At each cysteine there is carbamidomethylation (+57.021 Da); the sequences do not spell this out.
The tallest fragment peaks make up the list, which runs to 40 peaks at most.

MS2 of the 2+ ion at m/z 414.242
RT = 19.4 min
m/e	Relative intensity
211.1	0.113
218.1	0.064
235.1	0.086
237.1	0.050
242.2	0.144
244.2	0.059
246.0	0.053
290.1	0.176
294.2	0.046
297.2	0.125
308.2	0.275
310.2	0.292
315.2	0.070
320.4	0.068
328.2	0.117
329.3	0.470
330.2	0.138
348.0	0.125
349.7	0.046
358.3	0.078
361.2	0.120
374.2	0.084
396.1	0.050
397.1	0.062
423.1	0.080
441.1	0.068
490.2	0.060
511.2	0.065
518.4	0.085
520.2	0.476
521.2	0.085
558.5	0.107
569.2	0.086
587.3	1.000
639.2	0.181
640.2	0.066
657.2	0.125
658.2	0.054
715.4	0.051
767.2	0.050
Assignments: b3-H2O at 290.1, b3 at 308.2, y2 at 310.2, y5(2+) at 329.3, y3 at 423.1, b5 at 518.4, y4 at 520.2, y4 13C at 521.2, y5 at 657.2, y5 13C at 658.2
Likeliest peptide: AVHPIYK [99%]
Modified residues: none | Theoretical neutral mass: 826.4701 Da | Intensity explained: 38% | Bond coverage: 4 of 6 | Source protein: Biotin biosynthesis cytochrome P450 (bioI, P53554) | Measured neutral mass: 826.469 Da

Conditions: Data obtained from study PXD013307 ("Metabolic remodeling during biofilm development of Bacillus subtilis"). The analysed material came from Bacillus subtilis subsp. subtilis NCIB 3610 = ATCC 6051 = DSM 10. Conditions of this sample: strain: NCIB 3610; material: pellicle biofilm cells; time: 28 h. The protease used was trypsin. MS/MS fragmentation: HCD. Fragments were measured at unit resolution, so match them within 0.5 m/z.